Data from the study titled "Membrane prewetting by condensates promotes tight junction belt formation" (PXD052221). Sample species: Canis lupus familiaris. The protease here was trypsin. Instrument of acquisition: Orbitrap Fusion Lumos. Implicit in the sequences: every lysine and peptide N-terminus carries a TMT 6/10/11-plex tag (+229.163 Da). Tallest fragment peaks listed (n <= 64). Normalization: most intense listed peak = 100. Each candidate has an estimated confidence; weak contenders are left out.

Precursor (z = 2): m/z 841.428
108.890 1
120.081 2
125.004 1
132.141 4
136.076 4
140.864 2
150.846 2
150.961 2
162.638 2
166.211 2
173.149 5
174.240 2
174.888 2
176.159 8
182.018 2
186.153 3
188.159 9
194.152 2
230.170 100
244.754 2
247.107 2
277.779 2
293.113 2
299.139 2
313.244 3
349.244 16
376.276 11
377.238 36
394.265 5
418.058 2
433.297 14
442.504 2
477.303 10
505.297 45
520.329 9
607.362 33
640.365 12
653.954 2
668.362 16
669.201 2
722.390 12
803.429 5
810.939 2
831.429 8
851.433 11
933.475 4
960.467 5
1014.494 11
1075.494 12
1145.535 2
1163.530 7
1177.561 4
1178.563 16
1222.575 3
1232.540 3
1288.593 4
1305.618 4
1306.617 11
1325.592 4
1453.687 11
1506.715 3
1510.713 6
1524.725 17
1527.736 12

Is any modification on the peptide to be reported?
No, none.

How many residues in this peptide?
Residues: 10.

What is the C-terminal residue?
Lysine, written K.

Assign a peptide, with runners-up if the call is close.
  FQYYEDSSGK (0.99)

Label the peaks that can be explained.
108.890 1 n/a
120.081 2 imm. F
125.004 1 n/a
132.141 4 n/a
136.076 4 imm. Y
140.864 2 n/a
150.846 2 n/a
150.961 2 n/a
162.638 2 n/a
166.211 2 n/a
173.149 5 n/a
174.240 2 n/a
174.888 2 n/a
176.159 8 n/a
182.018 2 n/a
186.153 3 n/a
188.159 9 n/a
194.152 2 n/a
230.170 100 intact tag
244.754 2 n/a
247.107 2 n/a
277.779 2 n/a
293.113 2 internal YE
299.139 2 n/a
313.244 3 n/a
349.244 16 a1
376.276 11 y1
377.238 36 b1
394.265 5 n/a
418.058 2 n/a
433.297 14 y2
442.504 2 n/a
477.303 10 a2
505.297 45 b2
520.329 9 y3
607.362 33 y4
640.365 12 a3
653.954 2 n/a
668.362 16 b3
669.201 2 n/a
722.390 12 y5
803.429 5 a4
810.939 2 n/a
831.429 8 b4
851.433 11 y6
933.475 4 n/a
960.467 5 b5
1014.494 11 y7
1075.494 12 b6
1145.535 2 n/a
1163.530 7 n/a
1177.561 4 y8
1178.563 16 n/a
1222.575 3 n/a
1232.540 3 b8-NH3
1288.593 4 n/a
1305.618 4 y9
1306.617 11 n/a
1325.592 4 n/a
1453.687 11 n/a
1506.715 3 n/a
1510.713 6 n/a
1524.725 17 n/a
1527.736 12 n/a

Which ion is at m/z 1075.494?
Peak at m/z 1075.494, assigned b6: the first 6 residues (FQYYED), charge 1+.